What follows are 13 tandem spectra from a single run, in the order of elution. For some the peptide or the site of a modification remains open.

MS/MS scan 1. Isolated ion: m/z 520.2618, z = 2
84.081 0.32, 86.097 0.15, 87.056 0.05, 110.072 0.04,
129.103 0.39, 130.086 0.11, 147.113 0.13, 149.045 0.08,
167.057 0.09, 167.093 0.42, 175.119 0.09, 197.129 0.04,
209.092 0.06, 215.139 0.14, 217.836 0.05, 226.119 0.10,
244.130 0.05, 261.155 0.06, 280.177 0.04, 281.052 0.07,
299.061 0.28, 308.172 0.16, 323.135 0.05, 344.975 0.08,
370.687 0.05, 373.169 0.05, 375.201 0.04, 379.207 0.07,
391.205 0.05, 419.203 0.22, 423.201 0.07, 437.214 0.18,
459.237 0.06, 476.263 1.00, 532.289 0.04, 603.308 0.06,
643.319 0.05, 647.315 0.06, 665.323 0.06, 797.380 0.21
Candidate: ELH[Carbamidomethyl]LDNNK
Confidence: 0.45
Alternatives: [Carbamidomethyl]-ELHLDNNK - 0.25
Annotated peaks (top candidate):
84.081 0.32 "Imm-K-NH3", 86.097 0.15 "Imm-L/I", 87.056 0.05 "Imm-N", 110.072 0.04 "Imm-H",
129.103 0.39 "y1-H2O", 130.086 0.11 "y1-NH3", 147.113 0.13 "y1", 149.045 0.08 "unknown",
167.057 0.09 "unknown", 167.093 0.42 "unknown", 175.119 0.09 "unknown", 197.129 0.04 "unknown",
209.092 0.06 "unknown", 215.139 0.14 "a2", 217.836 0.05 "unknown", 226.119 0.10 "unknown",
244.130 0.05 "y2-NH3", 261.155 0.06 "y2", 280.177 0.04 "unknown", 281.052 0.07 "unknown",
299.061 0.28 "unknown", 308.172 0.16 "unknown", 323.135 0.05 "unknown", 344.975 0.08 "unknown",
370.687 0.05 "unknown", 373.169 0.05 "unknown", 375.201 0.04 "y3", 379.207 0.07 "unknown",
391.205 0.05 "unknown", 419.203 0.22 "b3-H2O", 423.201 0.07 "internal H[Carbamidomethyl]LD", 437.214 0.18 "b3",
459.237 0.06 "unknown", 476.263 1.00 "unknown", 532.289 0.04 "b4-H2O", 603.308 0.06 "y5",
643.319 0.05 "unknown", 647.315 0.06 "b5-H2O", 665.323 0.06 "b5", 797.380 0.21 "unknown"

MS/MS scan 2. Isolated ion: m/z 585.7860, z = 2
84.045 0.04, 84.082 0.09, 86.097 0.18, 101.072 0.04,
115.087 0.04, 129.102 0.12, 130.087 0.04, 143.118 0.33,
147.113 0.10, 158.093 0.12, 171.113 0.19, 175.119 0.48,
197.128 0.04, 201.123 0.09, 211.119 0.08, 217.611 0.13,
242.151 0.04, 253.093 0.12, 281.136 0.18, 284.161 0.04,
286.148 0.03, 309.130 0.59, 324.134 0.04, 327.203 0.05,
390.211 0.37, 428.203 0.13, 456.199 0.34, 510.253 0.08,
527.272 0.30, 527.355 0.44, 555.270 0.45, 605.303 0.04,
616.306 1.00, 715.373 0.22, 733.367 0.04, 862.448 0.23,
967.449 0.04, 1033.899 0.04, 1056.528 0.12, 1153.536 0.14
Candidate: [Carbamidomethyl]-NHFVPEAGSR
Confidence: 0.60
Alternatives: NH[Carbamidomethyl]FVPEAGSR - 0.30
Annotated peaks (top candidate):
84.045 0.04 "Imm-E-H2O", 84.082 0.09 "unknown", 86.097 0.18 "unknown", 101.072 0.04 "unknown",
115.087 0.04 "unknown", 129.102 0.12 "unknown", 130.087 0.04 "unknown", 143.118 0.33 "unknown",
147.113 0.10 "unknown", 158.093 0.12 "y1-NH3", 171.113 0.19 "unknown", 175.119 0.48 "y1",
197.128 0.04 "internal VP", 201.123 0.09 "unknown", 211.119 0.08 "unknown", 217.611 0.13 "unknown",
242.151 0.04 "unknown", 253.093 0.12 "unknown", 281.136 0.18 "a2", 284.161 0.04 "unknown",
286.148 0.03 "unknown", 309.130 0.59 "b2", 324.134 0.04 "unknown", 327.203 0.05 "unknown",
390.211 0.37 "y4", 428.203 0.13 "a3", 456.199 0.34 "b3", 510.253 0.08 "unknown",
527.272 0.30 "a4", 527.355 0.44 "unknown", 555.270 0.45 "b4", 605.303 0.04 "unknown",
616.306 1.00 "y6", 715.373 0.22 "y7", 733.367 0.04 "unknown", 862.448 0.23 "y8",
967.449 0.04 "unknown", 1033.899 0.04 "unknown", 1056.528 0.12 "unknown", 1153.536 0.14 "unknown"

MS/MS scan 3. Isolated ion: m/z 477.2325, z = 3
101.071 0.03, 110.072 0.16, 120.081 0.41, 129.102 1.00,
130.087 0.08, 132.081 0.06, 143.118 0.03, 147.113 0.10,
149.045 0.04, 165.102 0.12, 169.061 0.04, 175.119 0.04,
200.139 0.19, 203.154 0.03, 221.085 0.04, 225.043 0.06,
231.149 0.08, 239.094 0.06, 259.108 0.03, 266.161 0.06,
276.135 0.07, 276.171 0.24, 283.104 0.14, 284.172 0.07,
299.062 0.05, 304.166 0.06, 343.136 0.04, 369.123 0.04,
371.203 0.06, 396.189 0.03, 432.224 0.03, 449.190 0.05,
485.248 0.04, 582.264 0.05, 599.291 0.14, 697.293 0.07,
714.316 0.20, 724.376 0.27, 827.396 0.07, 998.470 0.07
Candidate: [Carbamidomethyl]-VFQGNLDNNSHK
Confidence: 0.70
Annotated peaks:
101.071 0.03 "Imm-Q", 110.072 0.16 "Imm-H", 120.081 0.41 "Imm-F", 129.102 1.00 "a1",
130.087 0.08 "y1-NH3", 132.081 0.06 "unknown", 143.118 0.03 "unknown", 147.113 0.10 "y1",
149.045 0.04 "unknown", 165.102 0.12 "unknown", 169.061 0.04 "unknown", 175.119 0.04 "unknown",
200.139 0.19 "unknown", 203.154 0.03 "unknown", 221.085 0.04 "unknown", 225.043 0.06 "unknown",
231.149 0.08 "unknown", 239.094 0.06 "unknown", 259.108 0.03 "unknown", 266.161 0.06 "y2-H2O",
276.135 0.07 "internal FQ", 276.171 0.24 "a2", 283.104 0.14 "unknown", 284.172 0.07 "y2",
299.062 0.05 "unknown", 304.166 0.06 "b2", 343.136 0.04 "unknown", 369.123 0.04 "unknown",
371.203 0.06 "y3", 396.189 0.03 "unknown", 432.224 0.03 "b3", 449.190 0.05 "unknown",
485.248 0.04 "y4", 582.264 0.05 "y5-NH3", 599.291 0.14 "y5", 697.293 0.07 "y6-NH3",
714.316 0.20 "y6", 724.376 0.27 "unknown", 827.396 0.07 "y7", 998.470 0.07 "y9"

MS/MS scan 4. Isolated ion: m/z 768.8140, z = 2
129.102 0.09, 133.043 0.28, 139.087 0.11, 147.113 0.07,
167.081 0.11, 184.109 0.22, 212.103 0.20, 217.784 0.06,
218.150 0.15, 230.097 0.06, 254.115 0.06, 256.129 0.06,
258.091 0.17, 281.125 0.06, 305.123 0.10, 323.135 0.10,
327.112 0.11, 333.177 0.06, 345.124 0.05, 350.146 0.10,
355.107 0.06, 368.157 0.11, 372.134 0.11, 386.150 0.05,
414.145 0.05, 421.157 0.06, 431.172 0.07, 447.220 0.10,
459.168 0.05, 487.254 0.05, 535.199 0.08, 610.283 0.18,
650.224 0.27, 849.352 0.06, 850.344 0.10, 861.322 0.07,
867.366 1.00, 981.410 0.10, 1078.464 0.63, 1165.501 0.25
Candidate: [Carbamidomethyl]-GPC[Carbamidomethyl]SPNPC[Carbamidomethyl]YNDAK
Confidence: 0.70
Annotated peaks:
129.102 0.09 "y1-H2O", 133.043 0.28 "Imm-C(cam)", 139.087 0.11 "unknown", 147.113 0.07 "y1",
167.081 0.11 "unknown", 184.109 0.22 "a2", 212.103 0.20 "b2", 217.784 0.06 "unknown",
218.150 0.15 "y2", 230.097 0.06 "internal PC[Carbamidomethyl]-CO", 254.115 0.06 "unknown", 256.129 0.06 "unknown",
258.091 0.17 "internal PC[Carbamidomethyl]", 281.125 0.06 "unknown", 305.123 0.10 "unknown", 323.135 0.10 "unknown",
327.112 0.11 "internal PC[Carbamidomethyl]S-H2O", 333.177 0.06 "y3", 345.124 0.05 "internal PC[Carbamidomethyl]S", 350.146 0.10 "unknown",
355.107 0.06 "unknown", 368.157 0.11 "unknown", 372.134 0.11 "b3", 386.150 0.05 "unknown",
414.145 0.05 "unknown", 421.157 0.06 "internal PC[Carbamidomethyl]Y", 431.172 0.07 "a4", 447.220 0.10 "y4",
459.168 0.05 "b4", 487.254 0.05 "unknown", 535.199 0.08 "internal NPC[Carbamidomethyl]Y", 610.283 0.18 "y5",
650.224 0.27 "internal PC[Carbamidomethyl]YND", 849.352 0.06 "y7-H2O", 850.344 0.10 "y7-NH3", 861.322 0.07 "unknown",
867.366 1.00 "y7", 981.410 0.10 "y8", 1078.464 0.63 "y9", 1165.501 0.25 "y10"

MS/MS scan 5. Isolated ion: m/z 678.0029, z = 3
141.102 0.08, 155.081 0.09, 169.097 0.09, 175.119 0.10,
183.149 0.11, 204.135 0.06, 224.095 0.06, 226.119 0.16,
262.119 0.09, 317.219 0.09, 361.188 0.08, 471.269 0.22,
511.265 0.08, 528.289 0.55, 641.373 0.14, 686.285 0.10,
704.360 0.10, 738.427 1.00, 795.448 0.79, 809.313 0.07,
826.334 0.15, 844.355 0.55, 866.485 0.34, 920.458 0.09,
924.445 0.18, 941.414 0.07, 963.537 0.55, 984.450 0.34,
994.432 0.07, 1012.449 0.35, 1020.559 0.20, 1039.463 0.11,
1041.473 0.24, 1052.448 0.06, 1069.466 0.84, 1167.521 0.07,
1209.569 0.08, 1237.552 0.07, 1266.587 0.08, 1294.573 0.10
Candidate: [Carbamidomethyl]-NGDRGETGPAGPAGPIGPAGAR
Confidence: 0.60
Annotated peaks:
141.102 0.08 "internal PA-CO", 155.081 0.09 "internal GP", 169.097 0.09 "internal PA", 175.119 0.10 "y1",
183.149 0.11 "unknown", 204.135 0.06 "unknown", 224.095 0.06 "unknown", 226.119 0.16 "internal GPA",
262.119 0.09 "unknown", 317.219 0.09 "unknown", 361.188 0.08 "unknown", 471.269 0.22 "y5",
511.265 0.08 "y6-NH3", 528.289 0.55 "y6", 641.373 0.14 "y7", 686.285 0.10 "b6",
704.360 0.10 "unknown", 738.427 1.00 "y8", 795.448 0.79 "y9", 809.313 0.07 "unknown",
826.334 0.15 "unknown", 844.355 0.55 "b8", 866.485 0.34 "y10", 920.458 0.09 "unknown",
924.445 0.18 "unknown", 941.414 0.07 "b9", 963.537 0.55 "y11", 984.450 0.34 "a10",
994.432 0.07 "b10-H2O", 1012.449 0.35 "b10", 1020.559 0.20 "y12", 1039.463 0.11 "unknown",
1041.473 0.24 "a11", 1052.448 0.06 "b11-NH3", 1069.466 0.84 "b11", 1167.521 0.07 "unknown",
1209.569 0.08 "a13", 1237.552 0.07 "b13", 1266.587 0.08 "a14", 1294.573 0.10 "b14"

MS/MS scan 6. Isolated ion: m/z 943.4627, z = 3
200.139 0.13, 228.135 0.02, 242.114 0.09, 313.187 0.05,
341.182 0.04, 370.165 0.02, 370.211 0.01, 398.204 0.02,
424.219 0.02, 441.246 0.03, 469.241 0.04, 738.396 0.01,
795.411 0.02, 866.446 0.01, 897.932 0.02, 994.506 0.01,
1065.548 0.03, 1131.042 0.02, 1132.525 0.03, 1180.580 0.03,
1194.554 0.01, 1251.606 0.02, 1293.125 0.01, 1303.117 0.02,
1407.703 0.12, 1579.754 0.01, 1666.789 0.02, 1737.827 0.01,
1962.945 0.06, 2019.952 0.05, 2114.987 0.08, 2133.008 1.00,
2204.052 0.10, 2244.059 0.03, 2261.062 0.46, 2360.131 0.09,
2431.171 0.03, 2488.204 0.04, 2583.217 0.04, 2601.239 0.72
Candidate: QSHGKSLEWIGYIYPNSGATSYNQK
Confidence: 0.20
Alternatives: IEEYISKQANVSEVM[Oxidation]GPVEAAPEYR at M+3 - 0.10
Annotated peaks (top candidate):
200.139 0.13 "unknown", 228.135 0.02 "unknown", 242.114 0.09 "unknown", 313.187 0.05 "unknown",
341.182 0.04 "unknown", 370.165 0.02 "unknown", 370.211 0.01 "unknown", 398.204 0.02 "unknown",
424.219 0.02 "unknown", 441.246 0.03 "unknown", 469.241 0.04 "unknown", 738.396 0.01 "b7",
795.411 0.02 "unknown", 866.446 0.01 "unknown", 897.932 0.02 "unknown", 994.506 0.01 "unknown",
1065.548 0.03 "unknown", 1131.042 0.02 "unknown", 1132.525 0.03 "unknown", 1180.580 0.03 "unknown",
1194.554 0.01 "unknown", 1251.606 0.02 "unknown", 1293.125 0.01 "unknown", 1303.117 0.02 "unknown",
1407.703 0.12 "unknown", 1579.754 0.01 "unknown", 1666.789 0.02 "unknown", 1737.827 0.01 "unknown",
1962.945 0.06 "unknown", 2019.952 0.05 "unknown", 2114.987 0.08 "unknown", 2133.008 1.00 "unknown",
2204.052 0.10 "y19", 2244.059 0.03 "unknown", 2261.062 0.46 "unknown", 2360.131 0.09 "unknown",
2431.171 0.03 "unknown", 2488.204 0.04 "unknown", 2583.217 0.04 "unknown", 2601.239 0.72 "unknown"

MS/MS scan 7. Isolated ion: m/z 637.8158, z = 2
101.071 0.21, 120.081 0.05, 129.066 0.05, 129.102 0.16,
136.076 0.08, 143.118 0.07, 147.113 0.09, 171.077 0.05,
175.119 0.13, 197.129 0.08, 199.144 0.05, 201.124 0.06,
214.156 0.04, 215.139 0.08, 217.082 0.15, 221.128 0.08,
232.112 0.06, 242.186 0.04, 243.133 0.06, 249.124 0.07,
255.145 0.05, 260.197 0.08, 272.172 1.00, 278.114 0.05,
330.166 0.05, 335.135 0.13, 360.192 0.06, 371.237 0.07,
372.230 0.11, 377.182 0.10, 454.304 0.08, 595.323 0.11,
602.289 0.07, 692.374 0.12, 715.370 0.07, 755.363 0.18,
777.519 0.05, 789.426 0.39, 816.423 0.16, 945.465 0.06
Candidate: TDLQ[Deamidated]TITNDPR
Confidence: 0.99
Annotated peaks:
101.071 0.21 "unknown", 120.081 0.05 "unknown", 129.066 0.05 "unknown", 129.102 0.16 "unknown",
136.076 0.08 "unknown", 143.118 0.07 "unknown", 147.113 0.09 "unknown", 171.077 0.05 "unknown",
175.119 0.13 "y1", 197.129 0.08 "unknown", 199.144 0.05 "unknown", 201.124 0.06 "unknown",
214.156 0.04 "unknown", 215.139 0.08 "unknown", 217.082 0.15 "b2", 221.128 0.08 "unknown",
232.112 0.06 "unknown", 242.186 0.04 "unknown", 243.133 0.06 "unknown", 249.124 0.07 "unknown",
255.145 0.05 "y2-NH3", 260.197 0.08 "unknown", 272.172 1.00 "y2", 278.114 0.05 "unknown",
330.166 0.05 "b3", 335.135 0.13 "unknown", 360.192 0.06 "unknown", 371.237 0.07 "unknown",
372.230 0.11 "unknown", 377.182 0.10 "unknown", 454.304 0.08 "unknown", 595.323 0.11 "unknown",
602.289 0.07 "y5", 692.374 0.12 "unknown", 715.370 0.07 "y6", 755.363 0.18 "unknown",
777.519 0.05 "unknown", 789.426 0.39 "unknown", 816.423 0.16 "y7", 945.465 0.06 "y8"

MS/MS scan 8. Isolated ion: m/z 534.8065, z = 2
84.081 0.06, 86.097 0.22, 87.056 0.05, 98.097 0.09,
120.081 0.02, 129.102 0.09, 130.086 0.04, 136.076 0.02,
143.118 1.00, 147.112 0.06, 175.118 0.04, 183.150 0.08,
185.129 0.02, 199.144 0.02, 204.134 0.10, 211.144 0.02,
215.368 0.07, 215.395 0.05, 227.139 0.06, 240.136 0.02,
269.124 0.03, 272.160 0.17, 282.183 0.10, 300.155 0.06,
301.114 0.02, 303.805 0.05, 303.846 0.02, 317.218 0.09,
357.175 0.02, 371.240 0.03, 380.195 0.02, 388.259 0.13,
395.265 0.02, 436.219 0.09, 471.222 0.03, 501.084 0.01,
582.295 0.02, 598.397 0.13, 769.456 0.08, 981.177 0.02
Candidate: [Carbamidomethyl]-LEGNPIALGK
Confidence: 0.75
Annotated peaks:
84.081 0.06 "Imm-K-NH3", 86.097 0.22 "Imm-L/I", 87.056 0.05 "Imm-N", 98.097 0.09 "unknown",
120.081 0.02 "unknown", 129.102 0.09 "y1-H2O", 130.086 0.04 "y1-NH3", 136.076 0.02 "unknown",
143.118 1.00 "a1", 147.112 0.06 "y1", 175.118 0.04 "unknown", 183.150 0.08 "internal PI-CO",
185.129 0.02 "internal IA", 199.144 0.02 "unknown", 204.134 0.10 "y2", 211.144 0.02 "internal PI",
215.368 0.07 "unknown", 215.395 0.05 "unknown", 227.139 0.06 "unknown", 240.136 0.02 "unknown",
269.124 0.03 "internal GNP", 272.160 0.17 "a2", 282.183 0.10 "internal PIA", 300.155 0.06 "b2",
301.114 0.02 "internal EGN", 303.805 0.05 "unknown", 303.846 0.02 "unknown", 317.218 0.09 "y3",
357.175 0.02 "b3", 371.240 0.03 "unknown", 380.195 0.02 "unknown", 388.259 0.13 "y4",
395.265 0.02 "internal PIAL", 436.219 0.09 "unknown", 471.222 0.03 "b4", 501.084 0.01 "unknown",
582.295 0.02 "unknown", 598.397 0.13 "y6", 769.456 0.08 "y8", 981.177 0.02 "unknown"

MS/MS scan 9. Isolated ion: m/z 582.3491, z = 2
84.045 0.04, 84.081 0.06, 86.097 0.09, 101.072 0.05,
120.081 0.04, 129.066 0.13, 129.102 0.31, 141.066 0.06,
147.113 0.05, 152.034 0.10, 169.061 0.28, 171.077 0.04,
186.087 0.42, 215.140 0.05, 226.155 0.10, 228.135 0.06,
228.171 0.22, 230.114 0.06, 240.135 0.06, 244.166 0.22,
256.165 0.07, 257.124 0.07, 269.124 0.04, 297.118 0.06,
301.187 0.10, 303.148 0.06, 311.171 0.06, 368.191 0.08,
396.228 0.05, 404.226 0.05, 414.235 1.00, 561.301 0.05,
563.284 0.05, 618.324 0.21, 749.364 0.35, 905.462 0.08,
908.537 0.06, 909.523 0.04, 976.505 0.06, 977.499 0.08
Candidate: no peptide assigned

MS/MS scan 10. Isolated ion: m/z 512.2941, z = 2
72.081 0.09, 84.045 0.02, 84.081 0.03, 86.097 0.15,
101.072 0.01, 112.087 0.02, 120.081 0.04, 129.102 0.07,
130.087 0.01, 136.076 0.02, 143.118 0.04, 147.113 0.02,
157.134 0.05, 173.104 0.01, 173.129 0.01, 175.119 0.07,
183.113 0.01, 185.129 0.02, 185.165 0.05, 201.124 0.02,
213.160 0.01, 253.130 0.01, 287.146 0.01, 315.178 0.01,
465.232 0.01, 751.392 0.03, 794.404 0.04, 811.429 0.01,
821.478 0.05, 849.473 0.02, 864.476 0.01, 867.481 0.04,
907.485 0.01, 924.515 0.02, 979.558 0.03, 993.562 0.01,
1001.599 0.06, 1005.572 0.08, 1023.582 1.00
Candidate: VLTEIIASR with a sodium ion in place of a proton (+21.982 Da); the site is not settled
Confidence: 0.65
Annotated peaks:
72.081 0.09 "Imm-V", 84.045 0.02 "unknown", 84.081 0.03 "unknown", 86.097 0.15 "Imm-L/I",
101.072 0.01 "unknown", 112.087 0.02 "Imm-R-NH3", 120.081 0.04 "unknown", 129.102 0.07 "unknown",
130.087 0.01 "unknown", 136.076 0.02 "unknown", 143.118 0.04 "unknown", 147.113 0.02 "unknown",
157.134 0.05 "unknown", 173.104 0.01 "unknown", 173.129 0.01 "unknown", 175.119 0.07 "y1",
183.113 0.01 "unknown", 185.129 0.02 "unknown", 185.165 0.05 "a2", 201.124 0.02 "unknown",
213.160 0.01 "b2", 253.130 0.01 "unknown", 287.146 0.01 "unknown", 315.178 0.01 "y3-H2O",
465.232 0.01 "b4", 751.392 0.03 "unknown", 794.404 0.04 "y7-NH3", 811.429 0.01 "y7",
821.478 0.05 "a8", 849.473 0.02 "b8", 864.476 0.01 "unknown", 867.481 0.04 "unknown",
907.485 0.01 "y8-NH3", 924.515 0.02 "y8", 979.558 0.03 "unknown", 993.562 0.01 "unknown",
1001.599 0.06 "unknown", 1005.572 0.08 "unknown", 1023.582 1.00 "precursor"

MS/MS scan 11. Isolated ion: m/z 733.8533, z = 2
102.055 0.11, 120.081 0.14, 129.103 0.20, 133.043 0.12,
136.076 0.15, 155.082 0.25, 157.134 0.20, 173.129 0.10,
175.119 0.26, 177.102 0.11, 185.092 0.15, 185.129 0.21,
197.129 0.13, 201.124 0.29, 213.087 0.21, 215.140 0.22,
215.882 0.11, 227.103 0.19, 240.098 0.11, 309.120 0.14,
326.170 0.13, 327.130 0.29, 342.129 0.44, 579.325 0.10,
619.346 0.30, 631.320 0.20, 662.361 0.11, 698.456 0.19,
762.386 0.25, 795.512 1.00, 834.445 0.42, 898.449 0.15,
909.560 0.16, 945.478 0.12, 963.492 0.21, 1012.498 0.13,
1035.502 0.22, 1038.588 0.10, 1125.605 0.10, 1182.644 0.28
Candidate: QQ[Ammonia-loss]SLETAM[Oxidation]SFVAR
Confidence: 0.20
Alternatives: Q[Ammonia-loss]QSLETAM[Oxidation]SFVAR - 0.20
Annotated peaks (top candidate):
102.055 0.11 "Imm-E", 120.081 0.14 "Imm-F", 129.103 0.20 "unknown", 133.043 0.12 "unknown",
136.076 0.15 "unknown", 155.082 0.25 "unknown", 157.134 0.20 "unknown", 173.129 0.10 "unknown",
175.119 0.26 "y1", 177.102 0.11 "unknown", 185.092 0.15 "unknown", 185.129 0.21 "unknown",
197.129 0.13 "unknown", 201.124 0.29 "unknown", 213.087 0.21 "unknown", 215.140 0.22 "unknown",
215.882 0.11 "unknown", 227.103 0.19 "unknown", 240.098 0.11 "b2", 309.120 0.14 "b3-H2O",
326.170 0.13 "unknown", 327.130 0.29 "b3", 342.129 0.44 "unknown", 579.325 0.10 "y5",
619.346 0.30 "unknown", 631.320 0.20 "unknown", 662.361 0.11 "y6-CH4SO", 698.456 0.19 "unknown",
762.386 0.25 "unknown", 795.512 1.00 "unknown", 834.445 0.42 "y8-CH4SO", 898.449 0.15 "y8",
909.560 0.16 "unknown", 945.478 0.12 "unknown", 963.492 0.21 "y9-CH4SO", 1012.498 0.13 "unknown",
1035.502 0.22 "unknown", 1038.588 0.10 "unknown", 1125.605 0.10 "unknown", 1182.644 0.28 "unknown"

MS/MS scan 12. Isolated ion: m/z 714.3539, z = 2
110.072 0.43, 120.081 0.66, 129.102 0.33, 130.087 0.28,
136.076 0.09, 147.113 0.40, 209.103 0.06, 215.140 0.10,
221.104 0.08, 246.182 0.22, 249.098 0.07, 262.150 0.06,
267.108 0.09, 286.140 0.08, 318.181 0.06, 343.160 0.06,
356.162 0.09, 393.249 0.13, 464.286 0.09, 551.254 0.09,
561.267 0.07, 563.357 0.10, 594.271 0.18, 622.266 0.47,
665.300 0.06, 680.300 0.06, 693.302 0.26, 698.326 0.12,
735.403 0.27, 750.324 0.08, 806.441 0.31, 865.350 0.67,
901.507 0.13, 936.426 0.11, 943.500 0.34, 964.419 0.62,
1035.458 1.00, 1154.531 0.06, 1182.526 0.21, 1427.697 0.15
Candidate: C[Pyro-carbamidomethyl]LVEHAGDVAFVK
Confidence: 0.70
Annotated peaks:
110.072 0.43 "Imm-H", 120.081 0.66 "Imm-F", 129.102 0.33 "y1-H2O", 130.087 0.28 "y1-NH3",
136.076 0.09 "unknown", 147.113 0.40 "y1", 209.103 0.06 "internal HA", 215.140 0.10 "unknown",
221.104 0.08 "unknown", 246.182 0.22 "y2", 249.098 0.07 "internal EH-H2O", 262.150 0.06 "unknown",
267.108 0.09 "internal EH", 286.140 0.08 "internal DVA", 318.181 0.06 "internal VAF", 343.160 0.06 "internal AGDV",
356.162 0.09 "b3", 393.249 0.13 "y3", 464.286 0.09 "y4", 551.254 0.09 "unknown",
561.267 0.07 "unknown", 563.357 0.10 "y5", 594.271 0.18 "a5", 622.266 0.47 "b5",
665.300 0.06 "unknown", 680.300 0.06 "unknown", 693.302 0.26 "b6", 698.326 0.12 "unknown",
735.403 0.27 "y7", 750.324 0.08 "b7", 806.441 0.31 "y8", 865.350 0.67 "b8",
901.507 0.13 "unknown", 936.426 0.11 "a9", 943.500 0.34 "y9", 964.419 0.62 "b9",
1035.458 1.00 "b10", 1154.531 0.06 "a11", 1182.526 0.21 "b11", 1427.697 0.15 "precursor"

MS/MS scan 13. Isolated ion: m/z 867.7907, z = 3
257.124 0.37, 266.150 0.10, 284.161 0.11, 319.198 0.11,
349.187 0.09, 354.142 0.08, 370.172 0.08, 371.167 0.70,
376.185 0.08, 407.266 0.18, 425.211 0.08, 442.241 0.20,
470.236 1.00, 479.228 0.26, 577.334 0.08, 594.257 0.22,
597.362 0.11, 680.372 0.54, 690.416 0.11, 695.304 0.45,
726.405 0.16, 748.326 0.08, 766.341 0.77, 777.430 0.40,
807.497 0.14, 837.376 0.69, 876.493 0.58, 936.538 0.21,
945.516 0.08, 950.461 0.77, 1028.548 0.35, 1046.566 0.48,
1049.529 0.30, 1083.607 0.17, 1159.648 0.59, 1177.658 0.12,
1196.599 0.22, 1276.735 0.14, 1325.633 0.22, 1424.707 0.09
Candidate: [Carbamidomethyl]-AQNVPLPVSTLVEFVIAATDC[Carbamidomethyl]TAK
Confidence: 0.75
Annotated peaks:
257.124 0.37 "b2", 266.150 0.10 "internal PVS-H2O", 284.161 0.11 "internal PVS", 319.198 0.11 "y3",
349.187 0.09 "unknown", 354.142 0.08 "b3-NH3", 370.172 0.08 "unknown", 371.167 0.70 "b3",
376.185 0.08 "internal VEF", 407.266 0.18 "internal VPLP", 425.211 0.08 "unknown", 442.241 0.20 "a4",
470.236 1.00 "b4", 479.228 0.26 "y4", 577.334 0.08 "unknown", 594.257 0.22 "y5",
597.362 0.11 "internal PVSTLV", 680.372 0.54 "b6", 690.416 0.11 "unknown", 695.304 0.45 "y6",
726.405 0.16 "unknown", 748.326 0.08 "y7-H2O", 766.341 0.77 "y7", 777.430 0.40 "b7",
807.497 0.14 "unknown", 837.376 0.69 "y8", 876.493 0.58 "b8", 936.538 0.21 "unknown",
945.516 0.08 "b9-H2O", 950.461 0.77 "y9", 1028.548 0.35 "unknown", 1046.566 0.48 "b10-H2O",
1049.529 0.30 "y10", 1083.607 0.17 "unknown", 1159.648 0.59 "b11-H2O", 1177.658 0.12 "b11",
1196.599 0.22 "y11", 1276.735 0.14 "b12", 1325.633 0.22 "y12", 1424.707 0.09 "y13"

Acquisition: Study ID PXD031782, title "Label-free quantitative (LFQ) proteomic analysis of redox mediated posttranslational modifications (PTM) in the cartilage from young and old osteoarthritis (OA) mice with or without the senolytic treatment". In terms of species, the sample is from Mus musculus. Conditions of this sample: strain: C57BL/6; material: knee joint cartilage; health: osteoarthritis (anterior cruciate ligament transection). Proteins were subjected to digestion with trypsin. The instrument in this experiment was Q Exactive HF.